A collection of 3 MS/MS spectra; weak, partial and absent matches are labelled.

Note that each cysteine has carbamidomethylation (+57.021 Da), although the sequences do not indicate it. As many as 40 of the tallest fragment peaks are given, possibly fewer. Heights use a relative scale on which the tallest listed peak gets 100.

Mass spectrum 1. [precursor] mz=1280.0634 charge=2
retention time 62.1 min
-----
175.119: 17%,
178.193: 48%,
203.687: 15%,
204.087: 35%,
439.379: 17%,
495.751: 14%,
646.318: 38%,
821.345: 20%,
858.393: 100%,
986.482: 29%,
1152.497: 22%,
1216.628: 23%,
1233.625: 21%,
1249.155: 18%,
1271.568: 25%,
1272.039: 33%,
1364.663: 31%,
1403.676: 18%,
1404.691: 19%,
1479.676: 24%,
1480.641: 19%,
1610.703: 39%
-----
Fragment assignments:
175.119  y1
646.318  y5
858.393  y7
986.482  y8
1364.663  y11
1479.676  y12
1610.703  y13
821.345  b7
1271.568  parent-NH3^2
Suggested sequence: NGNYCVLQMDQSYKPDENEVR
Reliability: probable, 90%

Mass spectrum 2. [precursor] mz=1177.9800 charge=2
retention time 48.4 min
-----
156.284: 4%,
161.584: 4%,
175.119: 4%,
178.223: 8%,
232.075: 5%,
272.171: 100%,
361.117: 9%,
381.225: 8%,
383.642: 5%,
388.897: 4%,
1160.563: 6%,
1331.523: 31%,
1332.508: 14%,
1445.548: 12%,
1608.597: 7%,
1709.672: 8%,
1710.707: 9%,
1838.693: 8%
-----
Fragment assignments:
175.119  y1
272.171  y2
1331.523  y11
1445.548  y12
1709.672  y14
1838.693  y15
232.075  internal CA
361.117  internal CAE
Suggested sequence: VSVCAETYNPDEEEEDTDPR
Reliability: probable, 90%

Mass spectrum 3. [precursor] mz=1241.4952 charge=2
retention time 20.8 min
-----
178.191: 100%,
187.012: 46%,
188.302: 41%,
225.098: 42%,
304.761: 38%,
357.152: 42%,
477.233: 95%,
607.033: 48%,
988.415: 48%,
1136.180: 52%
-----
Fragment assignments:
477.233  y5
988.415  b9
Suggested sequence: KAEQGSEEEGEGEEEEEEGGESK
Reliability: uncertain, 60%
Other possibilities: something else (uncertain, 40%)

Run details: The sample material stems from Homo sapiens. Sample details: material: retinal pigment epithelium, organelle-enriched fraction; clinical group: no AMD (Minnesota Grading System stage 1). Protein cleavage by trypsin. Acquisition was done on Orbitrap Fusion Lumos.